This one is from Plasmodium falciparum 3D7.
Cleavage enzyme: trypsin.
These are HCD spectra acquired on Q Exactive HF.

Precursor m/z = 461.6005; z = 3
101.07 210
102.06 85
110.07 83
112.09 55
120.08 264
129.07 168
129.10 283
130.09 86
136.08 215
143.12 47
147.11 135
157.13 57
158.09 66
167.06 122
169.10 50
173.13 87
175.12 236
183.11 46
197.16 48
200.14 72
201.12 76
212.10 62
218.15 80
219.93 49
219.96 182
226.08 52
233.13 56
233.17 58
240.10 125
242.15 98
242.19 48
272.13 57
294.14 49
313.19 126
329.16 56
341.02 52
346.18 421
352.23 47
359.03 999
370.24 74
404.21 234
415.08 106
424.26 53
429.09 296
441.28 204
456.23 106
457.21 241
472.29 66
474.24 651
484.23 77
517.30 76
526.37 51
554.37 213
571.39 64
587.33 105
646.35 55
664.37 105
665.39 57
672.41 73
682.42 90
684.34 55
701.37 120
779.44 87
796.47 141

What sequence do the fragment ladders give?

Precursor m/z 461.6005, charge 3+, neutral mass 1381.780 Da.

y series, reading in from the C-terminus, initial value water plus a proton (19.018):
y1 175.12: +156.10 = R
y3 346.18: +171.06 = a gap (could be G + N, in either order)
y4 474.24: +128.06 = Q
y5 587.33: +113.09 = L/I
y6 701.37: +114.04 = N
Remainder from the last y ion to MH+: 681.42 = residues not identified by this step

Beginning at a proton (1.007), read the b ions from the N-terminus:
b2 242.19: +241.18 = a gap (could be K + L/I, in either order)
b3 370.24: +128.05 = Q
b4 441.28: +71.04 = A
b5 554.37: +113.09 = L/I
b6 682.42: +128.05 = Q
b7 796.47: +114.05 = N

Sequence with mass gaps: [241.18 Da]QALQNLQ[171.06 Da]R. Each L may be isoleucine.

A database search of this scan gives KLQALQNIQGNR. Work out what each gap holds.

Gap 241.18 -> KL (241.179)
Gap 171.06 -> GN (171.064)
The whole peptide comes to 1381.779 Da, against 1381.780 measured.

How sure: near certain, 99%
Fragment ions: y(1) = 175.12; y(3) = 346.18; y(4) = 474.24; y(5) = 587.33; y(6) = 701.37; b(2) = 242.19; b(3) = 370.24; b(4) = 441.28; b(5) = 554.37; b(6) = 682.42; b(7) = 796.47; y(1)-NH3 = 158.09; y(2)-NH3 = 272.13; y(3)-NH3 = 329.16; y(4)-H2O = 456.23; y(4)-NH3 = 457.21; y(6)-NH3 = 684.34; b(3)-H2O = 352.23; b(4)-NH3 = 424.26; b(7)-NH3 = 779.44; a(5) = 526.37; LQA internal = 313.19; imm Q = 101.07; imm R-NH3 = 112.09